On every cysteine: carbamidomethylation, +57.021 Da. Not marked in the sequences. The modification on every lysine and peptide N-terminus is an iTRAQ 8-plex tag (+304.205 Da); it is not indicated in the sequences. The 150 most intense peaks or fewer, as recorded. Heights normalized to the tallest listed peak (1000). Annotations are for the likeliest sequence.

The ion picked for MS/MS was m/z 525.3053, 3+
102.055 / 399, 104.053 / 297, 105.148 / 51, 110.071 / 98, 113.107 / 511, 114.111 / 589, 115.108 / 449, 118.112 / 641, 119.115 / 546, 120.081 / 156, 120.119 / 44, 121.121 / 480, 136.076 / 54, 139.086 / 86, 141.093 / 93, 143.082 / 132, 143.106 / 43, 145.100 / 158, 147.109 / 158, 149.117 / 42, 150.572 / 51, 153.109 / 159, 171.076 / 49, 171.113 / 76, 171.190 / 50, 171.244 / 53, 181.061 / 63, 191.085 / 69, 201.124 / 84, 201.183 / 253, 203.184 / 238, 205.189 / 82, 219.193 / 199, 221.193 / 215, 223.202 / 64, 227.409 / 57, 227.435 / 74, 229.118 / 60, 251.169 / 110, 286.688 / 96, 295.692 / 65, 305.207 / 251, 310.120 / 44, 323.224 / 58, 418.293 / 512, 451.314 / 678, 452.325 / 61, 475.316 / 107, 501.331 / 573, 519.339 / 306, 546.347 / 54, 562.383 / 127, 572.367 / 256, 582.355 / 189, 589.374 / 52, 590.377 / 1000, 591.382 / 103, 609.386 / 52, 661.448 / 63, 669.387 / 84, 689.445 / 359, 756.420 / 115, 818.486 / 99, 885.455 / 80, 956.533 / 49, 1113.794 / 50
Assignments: 451.314 y1 +K, 582.355 y2 +M, 669.387 y3 +S, 756.420 y4 +S, 885.455 y5 +E, 418.293 b1 +L, 519.339 b2 +T, 590.377 b3 +A, 689.445 b4 +V, 818.486 b5 +E, 501.331 b2-H2O, 572.367 b3-H2O, 562.383 a3, 661.448 a4, 171.113 AV internal, 201.124 VE-CO internal, 229.118 VE internal, 102.055 immonium E, 104.053 immonium M, 113.107 reporter, 114.111 reporter, 115.108 reporter, 118.112 reporter, 119.115 reporter, 120.119 reporter, 121.121 reporter, 591.382 b3 M+1
Top candidate: LTAVESSMK
Confidence in the match: high
Mods: only the fixed ones; Formula: C54[13C]14H120N16[15N]2O21S; Error: -4.2 ppm; Matched intensity: 70%; Bonds covered: 8 of 8; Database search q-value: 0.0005; Source protein: Enhancer of mRNA-decapping protein 4 (EDC4, A0A452EYW2); Protein positions: 1068-1076; Species: Capra hircus; Residues the ladder does not order: none

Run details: Sample from Capra hircus. Sample details: strain: Anhui white goat; material: ovary; itraq mix: prepubertal and pubertal ovaries. Cleavage enzyme: trypsin. MS used: Q Exactive HF.